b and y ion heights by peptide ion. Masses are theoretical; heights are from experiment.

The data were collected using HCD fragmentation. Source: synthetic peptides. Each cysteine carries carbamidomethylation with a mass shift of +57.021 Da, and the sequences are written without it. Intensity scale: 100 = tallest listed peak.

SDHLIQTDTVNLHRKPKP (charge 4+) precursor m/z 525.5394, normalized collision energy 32
116.0706 42 y1
203.0663 2 b2
244.1656 4 y2
283.6503 4 b5++
340.1252 64 b3
341.2183 8 y3
347.6796 5 b6++
363.5611 2 y9+++
381.7403 5 y6++
397.2437 4 y10+++
398.2034 4 b7++
435.5860 2 y11+++
438.2823 11 y7++
453.2092 89 b4
455.7169 2 b8++
469.3133 4 y4
495.3038 35 y8++
544.8380 34 y9++
566.2933 53 b5
587.3441 3 y15+++
595.3618 100 y10++
625.4144 7 y5
652.8753 93 y11++
662.0289 2 b17+++
703.3992 59 y12++
762.4733 11 y6
767.4285 5 y13++
795.3995 2 b7
875.5574 6 y7
989.6003 6 y8

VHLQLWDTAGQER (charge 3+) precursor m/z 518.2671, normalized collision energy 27
175.1190 5 y1
237.1346 17 b2
245.1244 1 y4++
280.6430 6 y5++
304.1616 5 y2
331.1668 8 y6++
350.2187 11 b3
388.6803 1 y7++
389.2239 11 b6++
432.2201 7 y3
446.7374 5 b7++
478.2773 27 b4
481.7200 1 y8++
489.2416 100 y4
497.2613 15 b8++
560.2787 51 y5
561.2905 11 b10++
591.3613 62 b5
661.3264 35 y6
776.3533 36 y7
777.4406 6 b6
892.4676 13 b7
962.4326 2 y8
993.5153 3 b8

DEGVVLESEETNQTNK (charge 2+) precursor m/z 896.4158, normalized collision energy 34
147.1128 4 y1
245.0768 41 b2
261.1557 8 y2
302.0983 100 b3
362.2034 10 y3
401.1667 49 b4
482.2225 3 y8++
490.2620 7 y4
500.2351 12 b5
604.3049 11 y5
613.3192 2 b6
705.3526 14 y6
834.3952 9 y7
963.4378 6 y8
1050.4698 19 y9
1179.5125 15 y10
1292.5964 15 y11
1391.6649 9 y12

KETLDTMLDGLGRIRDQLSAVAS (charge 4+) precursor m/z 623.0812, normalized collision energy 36
106.0499 100 y1
177.0870 52 y2
258.1448 17 b2
359.1925 5 b3
472.2766 4 b4
587.3035 8 b5
605.6525 2 b16+++
648.3387 1 b17+++
686.0334 2 b18+++
688.3512 5 b6
715.0441 14 b19+++
721.9073 4 y14++
738.7231 70 b20+++
771.7459 64 b21+++
772.4111 47 b14++
779.4208 7 y15++
795.4249 27 b22+++
819.3917 4 b7
835.9628 3 y16++
850.4616 4 b15++
907.9751 7 b16++
1028.5464 12 b18++
1047.5027 4 b9
1072.0624 2 b19++
1107.5809 13 b20++
1157.1152 3 b21++

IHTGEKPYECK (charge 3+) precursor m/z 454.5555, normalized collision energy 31
147.1128 25 y1
251.1503 82 b2
307.1435 61 y2
348.6547 72 y5++
352.1979 12 b3
409.2194 4 b4
412.7022 10 y6++
436.1860 22 y3
505.7342 17 y8++
538.2620 10 b5
556.2581 79 y9++
599.2494 41 y4
608.2768 3 b10++
624.7875 21 y10++
696.3021 100 y5
824.3971 12 y6
953.4397 3 y7
1010.4612 6 y8
1111.5088 4 y9